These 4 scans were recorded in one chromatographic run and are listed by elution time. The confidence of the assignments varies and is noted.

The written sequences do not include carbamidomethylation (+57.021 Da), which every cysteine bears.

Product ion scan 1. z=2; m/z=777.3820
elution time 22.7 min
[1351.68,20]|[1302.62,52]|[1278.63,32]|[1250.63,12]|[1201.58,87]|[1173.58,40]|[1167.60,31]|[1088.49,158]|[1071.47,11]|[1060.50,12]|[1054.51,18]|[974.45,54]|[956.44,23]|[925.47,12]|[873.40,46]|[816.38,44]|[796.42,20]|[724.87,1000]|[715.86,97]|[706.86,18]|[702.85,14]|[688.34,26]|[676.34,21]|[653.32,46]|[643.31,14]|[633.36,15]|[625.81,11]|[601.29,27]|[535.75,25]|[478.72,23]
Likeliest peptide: AGQRSEESKGWYR (moderate)
Interpreted peaks:
478.72 → b(9)-NH3++
956.44 → b(9)-NH3+
796.42 → y(6)+
1054.51 → y(8)+
925.47 → y(7)+

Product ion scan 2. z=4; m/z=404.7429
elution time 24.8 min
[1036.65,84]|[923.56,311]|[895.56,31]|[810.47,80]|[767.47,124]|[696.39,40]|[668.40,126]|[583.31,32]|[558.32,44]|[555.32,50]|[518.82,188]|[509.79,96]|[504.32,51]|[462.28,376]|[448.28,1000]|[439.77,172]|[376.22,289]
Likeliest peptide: none found

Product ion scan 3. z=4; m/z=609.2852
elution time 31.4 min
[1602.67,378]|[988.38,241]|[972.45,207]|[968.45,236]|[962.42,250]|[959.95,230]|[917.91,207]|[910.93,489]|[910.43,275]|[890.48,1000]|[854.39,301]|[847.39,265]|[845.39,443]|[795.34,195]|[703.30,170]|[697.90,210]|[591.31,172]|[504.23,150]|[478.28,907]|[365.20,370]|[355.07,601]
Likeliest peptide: not identified

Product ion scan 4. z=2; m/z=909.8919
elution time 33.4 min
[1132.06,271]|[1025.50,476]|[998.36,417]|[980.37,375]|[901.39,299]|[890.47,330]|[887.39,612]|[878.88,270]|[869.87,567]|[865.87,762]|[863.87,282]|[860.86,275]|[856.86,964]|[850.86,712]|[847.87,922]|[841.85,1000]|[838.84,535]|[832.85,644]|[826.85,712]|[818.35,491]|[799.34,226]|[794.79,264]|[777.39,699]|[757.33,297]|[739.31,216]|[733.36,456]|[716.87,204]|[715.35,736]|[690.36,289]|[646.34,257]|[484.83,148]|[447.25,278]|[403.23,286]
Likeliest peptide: none found

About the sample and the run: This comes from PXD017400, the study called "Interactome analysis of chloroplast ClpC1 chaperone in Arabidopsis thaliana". Derived from Arabidopsis thaliana. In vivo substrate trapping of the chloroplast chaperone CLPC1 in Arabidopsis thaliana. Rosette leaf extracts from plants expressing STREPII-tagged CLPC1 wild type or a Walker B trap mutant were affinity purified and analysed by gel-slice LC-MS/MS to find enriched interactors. Sample conditions: material: rosette leaf, StrepTactin affinity eluate. Digestion protease: trypsin. Mass spectrometer used: Q Exactive.